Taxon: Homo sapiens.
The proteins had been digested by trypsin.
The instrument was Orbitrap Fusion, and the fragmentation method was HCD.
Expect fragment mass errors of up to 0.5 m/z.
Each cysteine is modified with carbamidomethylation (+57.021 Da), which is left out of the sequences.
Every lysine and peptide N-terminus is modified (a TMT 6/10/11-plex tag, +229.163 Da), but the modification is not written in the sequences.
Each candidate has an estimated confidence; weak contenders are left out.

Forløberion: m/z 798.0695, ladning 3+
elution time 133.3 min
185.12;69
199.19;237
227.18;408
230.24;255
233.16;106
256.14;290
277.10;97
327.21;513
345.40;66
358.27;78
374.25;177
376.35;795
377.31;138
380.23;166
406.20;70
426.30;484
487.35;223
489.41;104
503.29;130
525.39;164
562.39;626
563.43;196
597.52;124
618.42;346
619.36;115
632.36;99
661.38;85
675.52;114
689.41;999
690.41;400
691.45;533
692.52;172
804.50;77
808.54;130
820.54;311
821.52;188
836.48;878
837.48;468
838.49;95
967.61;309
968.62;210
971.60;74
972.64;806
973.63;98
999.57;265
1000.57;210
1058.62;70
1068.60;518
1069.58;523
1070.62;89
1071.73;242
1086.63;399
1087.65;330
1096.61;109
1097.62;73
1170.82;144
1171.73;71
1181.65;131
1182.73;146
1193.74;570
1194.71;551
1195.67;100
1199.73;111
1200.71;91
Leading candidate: QEMAFYSLPEFEEWK
Est. probability: 0.99
PTMs: only the fixed ones; Chemical formula: C107[13C]8H164N20[15N]2O31S; Theoretical neutral mass: 2391.1863 Da; Precursor error: +0.2 ppm; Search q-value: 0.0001; Source protein: DNA topoisomerase 2-alpha (TOP2A, P11388); Location: 585-599; Protein's organism: Homo sapiens; Precursor neutral mass: 2391.187 Da; Order taken from the database: none
Fragment matches:
689.41	b4
836.48	b5
376.35	y1
562.39	y2
1193.74	y7
691.45	y3
1068.60	b7-H2O
837.48	b5 iso1
690.41	b4 iso1
1086.63	b7
618.42	b3
1087.65	b7 iso1
820.54	y4
967.61	y5
999.57	b6
487.35	b2
1000.57	b6 iso1
968.62	y5 iso1
563.43	y2 iso1
821.52	y4 iso1
692.52	y3 iso1
377.31	y1 iso1
1181.65	b8-H2O
808.54	a5
597.52	y7++
619.36	b3 iso1
1199.73	b8
1096.61	y6
1200.71	b8 iso1
358.27	b1
971.60	a6
1097.62	y6 iso1
1058.62	a7
345.40	b4++